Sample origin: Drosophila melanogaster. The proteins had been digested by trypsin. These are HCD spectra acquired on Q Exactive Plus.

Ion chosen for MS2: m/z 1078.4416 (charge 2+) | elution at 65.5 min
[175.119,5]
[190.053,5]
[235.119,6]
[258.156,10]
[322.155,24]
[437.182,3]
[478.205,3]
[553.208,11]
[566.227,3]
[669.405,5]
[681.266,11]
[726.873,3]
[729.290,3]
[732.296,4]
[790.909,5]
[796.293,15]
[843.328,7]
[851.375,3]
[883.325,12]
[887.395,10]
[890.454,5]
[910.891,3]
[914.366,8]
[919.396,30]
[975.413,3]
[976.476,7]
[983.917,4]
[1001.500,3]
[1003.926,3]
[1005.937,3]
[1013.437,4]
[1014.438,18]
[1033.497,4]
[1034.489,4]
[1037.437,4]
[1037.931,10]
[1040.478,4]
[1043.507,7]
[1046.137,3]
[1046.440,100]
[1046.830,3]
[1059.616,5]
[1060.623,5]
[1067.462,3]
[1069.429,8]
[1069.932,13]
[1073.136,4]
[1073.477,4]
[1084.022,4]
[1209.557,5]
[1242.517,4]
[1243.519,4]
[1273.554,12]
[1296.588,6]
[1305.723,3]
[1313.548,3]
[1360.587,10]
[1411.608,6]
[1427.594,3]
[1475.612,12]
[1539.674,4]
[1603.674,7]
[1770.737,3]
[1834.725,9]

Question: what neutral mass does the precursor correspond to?
The value is 2154.869 Da, the product of (m/z − 1.00728) and 2.

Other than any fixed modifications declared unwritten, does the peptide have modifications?
Yes. On the peptide: acetylation on the N-terminus, oxidation on M1 and oxidation on M16.

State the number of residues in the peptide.
17 residues in total.

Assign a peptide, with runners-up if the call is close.
1. (+42.01)-M(+15.99)EPHQDSPVYANYEDM(+15.99)R (98%)

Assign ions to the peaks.
y1: 175.119
y2: 322.155
y3: 437.182
y4: 566.227
y5: 729.290
y6: 843.328
y7: 914.366
y10: 1273.554
y11: 1360.587
y12: 1475.612
y13: 1603.674
y15(2+): 919.396
y16(2+): 983.917
b1: 190.053
b4: 553.208
b5: 681.266
b6: 796.293
b7: 883.325
b10: 1242.517
b11: 1313.548
b12: 1427.594
b15: 1834.725
y2-CH4SO: 258.156
y8-CH4SO: 1013.437
y10-CH4SO: 1209.557
y11-CH4SO: 1296.588
y12-CH4SO: 1411.608
y13-CH4SO: 1539.674
y15-CH4SO(2+): 887.395
b6-CH4SO: 732.296
b15-CH4SO: 1770.737
precursor-CH4SO(2+): 1046.440
precursor-H2O(2+): 1069.429
precursor-NH3(2+): 1069.932
internal PH: 235.119
internal PHQD: 478.205
b10+i: 1243.519

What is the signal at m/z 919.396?
For m/z 919.396, the assignment is y15(2+): the last 15 residues (PHQDSPVYANYEDMR), charge 2+.